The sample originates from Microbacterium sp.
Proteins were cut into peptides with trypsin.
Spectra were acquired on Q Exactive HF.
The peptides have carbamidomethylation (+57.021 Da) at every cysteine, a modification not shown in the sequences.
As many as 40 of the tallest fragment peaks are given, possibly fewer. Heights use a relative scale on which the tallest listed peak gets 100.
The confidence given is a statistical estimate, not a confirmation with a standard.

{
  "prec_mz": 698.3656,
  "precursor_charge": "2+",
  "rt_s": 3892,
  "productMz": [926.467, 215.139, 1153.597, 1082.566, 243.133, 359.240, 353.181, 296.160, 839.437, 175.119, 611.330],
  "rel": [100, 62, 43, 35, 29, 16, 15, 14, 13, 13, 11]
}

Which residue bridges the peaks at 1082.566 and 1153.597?
The two peaks differ by 71.031; this matches alanine (A), residue mass 71.037.

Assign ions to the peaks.
175.119 (y1), 215.139 (a2), 243.133 (b2), 296.160 (b3-H2O), 353.181 (b4-H2O), 359.240 (y3), 611.330 (y5), 839.437 (y7), 926.467 (y8), 1082.566 (y10), 1153.597 (y11)

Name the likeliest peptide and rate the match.
ELAGVSDLHDLAR, confident

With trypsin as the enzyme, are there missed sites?
Zero.